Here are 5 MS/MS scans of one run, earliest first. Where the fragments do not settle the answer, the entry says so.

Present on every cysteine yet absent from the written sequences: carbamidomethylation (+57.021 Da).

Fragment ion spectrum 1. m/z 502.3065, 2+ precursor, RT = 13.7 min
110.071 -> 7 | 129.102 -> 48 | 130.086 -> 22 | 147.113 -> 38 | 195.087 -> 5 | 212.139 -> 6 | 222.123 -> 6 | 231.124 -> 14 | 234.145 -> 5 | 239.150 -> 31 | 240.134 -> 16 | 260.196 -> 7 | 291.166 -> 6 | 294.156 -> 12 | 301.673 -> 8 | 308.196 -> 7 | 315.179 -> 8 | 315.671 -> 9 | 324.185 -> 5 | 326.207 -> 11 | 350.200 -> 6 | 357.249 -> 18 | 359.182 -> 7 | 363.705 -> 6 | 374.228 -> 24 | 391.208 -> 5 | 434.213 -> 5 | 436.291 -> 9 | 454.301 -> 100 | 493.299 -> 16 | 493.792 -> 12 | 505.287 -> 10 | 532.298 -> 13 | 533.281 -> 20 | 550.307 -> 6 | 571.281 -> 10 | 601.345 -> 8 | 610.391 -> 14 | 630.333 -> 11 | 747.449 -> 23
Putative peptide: QKHGVPPLK
How sure: 99%
Close rivals: none
Mods: none
Measured neutral mass: 1002.598 Da
Fragment ions:
- y4, 454.30
- y1-H2O, 129.10
- y1, 147.11
- b2-H2O, 239.15
- y7++, 374.23
- y7, 747.45
- y1-NH3, 130.09
- b5-NH3, 533.28
- y3, 357.25
- precursor-H2O++, 493.30
- b2-NH3, 240.13
- y6, 610.39
- b5-H2O, 532.30
- precursor-NH3++, 493.79
- int(HGV), 294.16
- b6-NH3, 630.33
- y4-H2O, 436.29
- b6-NH3++, 315.67
- b6-H2O++, 315.18
- int(PPL), 308.20
- y2, 260.20
- imm H, 110.07
- b7-H2O++, 363.71
- b5, 550.31
- int(HG), 195.09
- int(HGVP), 391.21
- b6++, 324.19
- b4-NH3, 434.21

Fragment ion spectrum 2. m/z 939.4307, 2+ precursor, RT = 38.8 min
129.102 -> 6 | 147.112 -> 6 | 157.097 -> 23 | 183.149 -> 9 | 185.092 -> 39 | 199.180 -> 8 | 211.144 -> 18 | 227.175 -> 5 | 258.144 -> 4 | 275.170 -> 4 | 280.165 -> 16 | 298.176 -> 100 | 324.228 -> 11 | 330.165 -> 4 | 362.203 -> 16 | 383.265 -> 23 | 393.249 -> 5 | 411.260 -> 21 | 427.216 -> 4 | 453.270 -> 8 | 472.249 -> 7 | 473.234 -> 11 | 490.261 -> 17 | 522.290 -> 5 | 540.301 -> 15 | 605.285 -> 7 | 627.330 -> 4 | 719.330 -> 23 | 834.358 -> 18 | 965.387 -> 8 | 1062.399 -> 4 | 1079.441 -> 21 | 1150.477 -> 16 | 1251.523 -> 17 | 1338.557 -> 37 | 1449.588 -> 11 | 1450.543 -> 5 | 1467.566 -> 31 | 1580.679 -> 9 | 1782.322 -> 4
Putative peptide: SPLIESTANMDNN[+0.9840]QSQK
How sure: 98%
Close rivals: none
Mods: deamidation on N13
Measured neutral mass: 1876.847 Da
Fragment ions:
- b3, 298.18
- b2, 185.09
- y12, 1338.56
- a4, 383.27
- a2, 157.10
- y6, 719.33
- b4, 411.26
- y9, 1079.44
- y7, 834.36
- int(PL), 211.14
- y11, 1251.52
- y4, 490.26
- b3-H2O, 280.17
- y3, 362.20
- y10, 1150.48
- b5, 540.30
- y13-H2O, 1449.59
- y4-NH3, 473.23
- int(PLI), 324.23
- int(PL-CO), 183.15
- y14, 1580.68
- int(PLIE), 453.27
- int(LI-CO), 199.18
- y5, 605.29
- y4-H2O, 472.25
- y1, 147.11
- y1-H2O, 129.10
- int(LI), 227.18
- b4-H2O, 393.25
- b5-H2O, 522.29
- b6, 627.33
- y2-NH3, 258.14
- int(IES), 330.17
- y2, 275.17

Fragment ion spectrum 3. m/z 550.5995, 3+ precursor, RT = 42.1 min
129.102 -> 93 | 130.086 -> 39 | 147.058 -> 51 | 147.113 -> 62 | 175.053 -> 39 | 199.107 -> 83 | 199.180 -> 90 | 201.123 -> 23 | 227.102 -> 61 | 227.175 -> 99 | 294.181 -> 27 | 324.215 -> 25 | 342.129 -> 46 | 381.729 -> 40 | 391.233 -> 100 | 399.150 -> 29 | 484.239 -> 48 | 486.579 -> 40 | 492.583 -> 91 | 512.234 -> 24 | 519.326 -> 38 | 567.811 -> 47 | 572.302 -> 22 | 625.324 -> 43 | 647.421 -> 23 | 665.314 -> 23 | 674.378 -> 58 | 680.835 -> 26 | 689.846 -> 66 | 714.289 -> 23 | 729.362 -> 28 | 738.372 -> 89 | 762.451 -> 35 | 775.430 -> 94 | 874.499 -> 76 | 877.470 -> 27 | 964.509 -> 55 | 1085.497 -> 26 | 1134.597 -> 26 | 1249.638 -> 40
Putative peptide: [+43.0058]-MPEDGLSDDKKPFK
How sure: 99%
Close rivals: none
Mods: carbamylation on the N-terminus
Measured neutral mass: 1648.777 Da
Fragment ions:
- y3, 391.23
- y1-H2O, 129.10
- y13+++, 492.58
- y13++, 738.37
- int(PE-CO), 199.11
- y12++, 689.85
- y1, 147.11
- int(PE), 227.10
- y8, 964.51
- a1, 147.06
- y10++, 567.81
- int(PED), 342.13
- y11++, 625.32
- y6++, 381.73
- y11, 1249.64
- y1-NH3, 130.09
- b1, 175.05
- y4, 519.33
- y6, 762.45
- int(PEDG), 399.15
- y13-H2O++, 729.36
- y7, 877.47
- y2, 294.18
- y12-H2O++, 680.84
- y5++, 324.22
- int(PEDGL), 512.23
- int(LS), 201.12
- y5, 647.42

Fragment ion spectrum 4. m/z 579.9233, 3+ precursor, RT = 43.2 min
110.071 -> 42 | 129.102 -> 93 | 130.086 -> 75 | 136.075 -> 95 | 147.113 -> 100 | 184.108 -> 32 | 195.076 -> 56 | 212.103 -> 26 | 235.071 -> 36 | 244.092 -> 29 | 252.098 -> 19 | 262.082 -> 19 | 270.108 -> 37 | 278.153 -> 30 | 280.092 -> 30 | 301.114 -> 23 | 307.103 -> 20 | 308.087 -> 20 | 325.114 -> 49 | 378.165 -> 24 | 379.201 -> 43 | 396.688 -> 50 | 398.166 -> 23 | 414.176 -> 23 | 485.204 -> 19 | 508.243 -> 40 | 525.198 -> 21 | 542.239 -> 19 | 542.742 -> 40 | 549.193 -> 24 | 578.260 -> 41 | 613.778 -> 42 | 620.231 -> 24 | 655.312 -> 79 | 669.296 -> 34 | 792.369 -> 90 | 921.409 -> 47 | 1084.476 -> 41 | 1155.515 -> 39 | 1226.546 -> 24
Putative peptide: NPGN[+0.9840]QAAYEHFETMK
How sure: 60%
Close rivals: NPGNQ[+0.9840]AAYEHFETMK [30%]; N[+0.9840]PGNQAAYEHFETMK [10%]
The peaks do not settle the modification site.
Measured neutral mass: 1736.748 Da
Fragment ions (best match):
- y1, 147.11
- imm Y, 136.08
- y1-H2O, 129.10
- y6, 792.37
- y5, 655.31
- y1-NH3, 130.09
- b2-NH3, 195.08
- y6++, 396.69
- y7, 921.41
- y3, 379.20
- imm H, 110.07
- y10++, 613.78
- y8, 1084.48
- y9++, 578.26
- y4, 508.24
- y8++, 542.74
- y9, 1155.52
- int(PGN[+0.9840]), 270.11
- y11-NH3++, 669.30
- a2, 184.11
- y2, 278.15
- int(N[+0.9840]Q), 244.09
- b2, 212.10
- y10, 1226.55
- int(FET), 378.17
- int(PGN[+0.9840]Q), 398.17
- int(EHF), 414.18
- int(GN[+0.9840]Q), 301.11
- b3-NH3, 252.10

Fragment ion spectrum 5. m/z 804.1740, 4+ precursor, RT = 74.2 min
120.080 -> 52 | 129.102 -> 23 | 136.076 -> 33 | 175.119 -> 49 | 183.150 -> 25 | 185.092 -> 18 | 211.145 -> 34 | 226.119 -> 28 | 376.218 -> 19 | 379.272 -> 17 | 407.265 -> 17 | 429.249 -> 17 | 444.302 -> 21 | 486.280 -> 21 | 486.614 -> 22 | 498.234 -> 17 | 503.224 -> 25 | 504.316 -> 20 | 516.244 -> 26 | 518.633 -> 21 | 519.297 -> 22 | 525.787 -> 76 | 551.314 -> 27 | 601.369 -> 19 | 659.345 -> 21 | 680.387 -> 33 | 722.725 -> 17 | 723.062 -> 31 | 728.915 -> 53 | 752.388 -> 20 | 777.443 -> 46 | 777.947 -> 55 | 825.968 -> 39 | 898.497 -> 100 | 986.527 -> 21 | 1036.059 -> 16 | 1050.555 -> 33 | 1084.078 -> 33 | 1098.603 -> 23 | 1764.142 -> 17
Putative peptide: ASGSFAPISQTPPSFSPPPPLVPPAPEDLRR with an M+1 precursor
How sure: 90%
Close rivals: none
Mods: none
Measured neutral mass: 3212.667 Da (M+1 peak)
Fragment ions:
- y9++, 525.79
- y14++ isotope, 777.95
- y13++, 728.92
- imm F, 120.08
- y1, 175.12
- y14++, 777.44
- y15++, 825.97
- int(PI), 211.15
- y12++, 680.39
- y9, 1050.56
- y20+++ isotope, 723.06
- int(PPSFS), 516.24
- int(PI-CO), 183.15
- b6-H2O, 503.22
- y13+++ isotope, 486.61
- y14+++, 518.63
- y18++, 986.53
- y3, 444.30
- y13+++, 486.28
- int(PPPLV), 504.32
- int(PPPPLV), 601.37
- int(PS), 185.09
- int(PPLV), 407.27
- int(FAPI), 429.25
- y20+++, 722.73

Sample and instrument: Sample origin: Homo sapiens. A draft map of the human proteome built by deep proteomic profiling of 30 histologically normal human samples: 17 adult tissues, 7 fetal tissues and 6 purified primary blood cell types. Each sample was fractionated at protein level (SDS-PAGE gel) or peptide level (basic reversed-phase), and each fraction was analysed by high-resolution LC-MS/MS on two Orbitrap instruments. Sample details: clinical group: histologically normal; time: adult; material: prostate; extract: basic reversed-phase peptide fractionation; method: basic reversed-phase fractionation, LTQ Orbitrap Elite; fraction: 22. Protease used: trypsin. MS2 fragmentation method: HCD.